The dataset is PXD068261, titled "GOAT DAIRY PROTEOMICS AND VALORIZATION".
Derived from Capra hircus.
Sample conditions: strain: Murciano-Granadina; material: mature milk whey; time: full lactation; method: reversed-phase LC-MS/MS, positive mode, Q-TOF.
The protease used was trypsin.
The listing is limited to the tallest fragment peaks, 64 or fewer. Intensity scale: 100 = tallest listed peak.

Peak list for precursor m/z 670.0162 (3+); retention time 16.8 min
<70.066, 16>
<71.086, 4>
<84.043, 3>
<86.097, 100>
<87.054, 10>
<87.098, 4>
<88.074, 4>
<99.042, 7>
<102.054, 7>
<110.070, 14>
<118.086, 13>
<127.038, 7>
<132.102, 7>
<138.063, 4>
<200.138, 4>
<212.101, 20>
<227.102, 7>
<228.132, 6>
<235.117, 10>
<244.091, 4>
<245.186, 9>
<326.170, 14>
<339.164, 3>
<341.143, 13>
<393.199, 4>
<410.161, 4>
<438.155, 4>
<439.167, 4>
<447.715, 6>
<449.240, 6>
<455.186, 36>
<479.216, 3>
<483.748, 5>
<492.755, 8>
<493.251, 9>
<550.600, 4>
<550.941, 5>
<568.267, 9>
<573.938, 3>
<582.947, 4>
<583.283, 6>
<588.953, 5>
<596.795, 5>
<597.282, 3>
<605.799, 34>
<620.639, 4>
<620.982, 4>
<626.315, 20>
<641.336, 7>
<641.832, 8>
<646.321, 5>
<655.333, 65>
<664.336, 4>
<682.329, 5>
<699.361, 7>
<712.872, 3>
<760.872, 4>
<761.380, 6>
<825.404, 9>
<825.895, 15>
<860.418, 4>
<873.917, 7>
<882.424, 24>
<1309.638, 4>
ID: HPINHQGLSPEVPNENLL (99%)
Modified residues: none
Molecular formula: C88H138N26O28
Explained intensity: 75%
Stretches of unproven order: H1-P2, I3-L8, P10-E11, P13-N14
Interpreted peaks:
70.066 imm(P)
84.043 imm(E-H2O)
86.097 imm(L/I)
87.054 imm(N)
102.054 imm(E)
110.070 imm(H)
132.102 y1
200.138 int IN-CO
212.101 int PN
227.102 int PE
228.132 int IN
235.117 b2
244.091 int NE
245.186 y2
326.170 int PEV
341.143 int PNE
449.240 b8²⁺
455.186 int PNEN
483.748 b9-H2O²⁺
492.755 b9²⁺
493.251 int INHQ
568.267 int PNENL
596.795 b11-H2O²⁺
597.282 b11-NH3²⁺
605.799 b11²⁺
646.321 b12-H2O²⁺
655.333 b12²⁺
664.336 precursor-NH3³⁺
682.329 y6-NH3
699.361 y6
760.872 b14²⁺
761.380 b14²⁺ 13C
825.404 b15²⁺
873.917 b16-NH3²⁺
882.424 b16²⁺